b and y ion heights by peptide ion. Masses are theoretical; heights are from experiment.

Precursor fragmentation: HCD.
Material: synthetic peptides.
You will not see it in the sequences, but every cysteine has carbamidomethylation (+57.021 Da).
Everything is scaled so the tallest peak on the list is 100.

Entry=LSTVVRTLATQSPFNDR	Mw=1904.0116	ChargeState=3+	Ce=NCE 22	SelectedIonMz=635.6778
质荷比  相对强度 (%)  归属
175.119  9  y1
201.123  37  b2
324.659  36  y5^2
368.175  25  y6^2
432.204  10  y7^2
471.293  8  b9^2
482.728  15  y8^2
521.816  6  b10^2
551.257  6  y4
585.846  19  b11^2
625.312  11  y11^2
629.362  48  b12^2
648.310  100  y5
703.363  22  y12^2
735.342  65  y6
752.897  31  y13^2
802.431  17  y14^2
852.955  57  y15^2
863.401  16  y7
896.471  23  y16^2
941.578  14  b9
1035.485  10  y9
1257.716  8  b12

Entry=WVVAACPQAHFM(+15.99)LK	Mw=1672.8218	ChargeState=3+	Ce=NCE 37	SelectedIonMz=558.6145
质荷比  相对强度 (%)  归属
147.113  17  y1
260.197  13  y2
286.155  64  b2
385.223  4  b3
407.232  19  y3
494.258  59  y8^2
554.301  27  y4
574.273  31  y9^2
609.792  3  y10^2
645.310  4  y11^2
691.360  29  y5
762.397  34  y6
890.455  9  y7
987.508  100  y8
1147.539  10  y9
1218.576  4  y10

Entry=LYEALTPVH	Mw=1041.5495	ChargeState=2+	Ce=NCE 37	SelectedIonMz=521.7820
质荷比  相对强度 (%)  归属
156.077  100  y1
255.145  12  y2
277.155  26  b2
352.198  98  y3
406.197  5  b3
453.246  22  y4
477.234  2  b4
566.330  5  y5
637.367  14  y6
766.409  11  y7
929.473  2  y8

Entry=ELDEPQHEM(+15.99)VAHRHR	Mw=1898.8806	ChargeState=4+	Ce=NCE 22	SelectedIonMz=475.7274
质荷比  相对强度 (%)  归属
175.119  1  y1
243.134  1  b2
303.173  1  y4^2
338.691  1  y5^2
351.179  1  y8^3
358.161  1  b3
388.225  1  y6^2
396.865  2  y9^3
439.551  1  y10^3
461.743  1  y7^2
471.902  100  y11^3
487.203  1  b4
514.916  5  y12^3
526.264  1  y8^2
553.259  35  y13^3
590.953  1  y14^3
594.794  3  y9^2
658.823  1  y10^2
707.349  1  y11^2

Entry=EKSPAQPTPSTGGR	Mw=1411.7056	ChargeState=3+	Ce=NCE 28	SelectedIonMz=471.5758
质荷比  相对强度 (%)  归属
175.119  1  y1
257.137  1  b5^2
258.145  2  b2
287.651  21  y6^2
289.162  2  y3
321.166  2  b6^2
338.175  2  y7^2
345.177  2  b3
369.693  2  b7^2
386.701  9  y8^2
390.210  3  y4
420.217  3  b8^2
442.230  1  b4
450.730  1  y9^2
477.242  9  y5
513.267  4  b5
534.775  1  y11^2
574.294  100  y6
578.291  1  y12^2
641.325  15  b6
642.339  4  y13^2
675.342  4  y7
772.395  25  y8
839.426  3  b8

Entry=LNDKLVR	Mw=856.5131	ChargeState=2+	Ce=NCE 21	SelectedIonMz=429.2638
质荷比  相对强度 (%)  归属
175.119  14  y1
228.134  28  b2
258.187  3  y4^2
274.187  10  y2
315.700  14  y5^2
343.161  14  b3
372.722  100  y6^2
387.271  32  y3
471.256  5  b4
515.366  28  y4
584.340  4  b5
630.393  68  y5
683.409  5  b6
744.436  16  y6

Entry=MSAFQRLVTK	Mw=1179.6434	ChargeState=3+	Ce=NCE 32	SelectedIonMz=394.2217
质荷比  相对强度 (%)  归属
147.113  87  y1
219.080  16  b2
248.160  100  y2
290.117  2  b3
347.229  11  y3
361.176  2  b6^2
372.740  14  y6^2
446.274  64  y7^2
460.313  6  y4
481.793  48  y8^2
525.309  87  y9^2
744.473  41  y6
891.541  45  y7
962.578  3  y8

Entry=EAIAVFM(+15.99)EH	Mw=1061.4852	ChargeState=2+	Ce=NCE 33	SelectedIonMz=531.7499
质荷比  相对强度 (%)  归属
156.077  100  y1
201.087  25  b2
285.119  14  y2
432.155  11  y3
579.223  39  y4
678.292  22  y5
749.329  34  y6

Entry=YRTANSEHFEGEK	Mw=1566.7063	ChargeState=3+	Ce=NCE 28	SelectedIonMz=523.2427
质荷比  相对强度 (%)  归属
147.113  69  y1
333.177  29  y3
373.677  73  y6^2
462.219  28  y4
480.220  74  b8^2
481.714  16  y8^2
553.754  30  b9^2
606.299  44  b5
609.288  76  y5
618.276  39  b10^2
646.786  48  b11^2
711.308  100  b12^2
746.347  46  y6
822.374  65  b7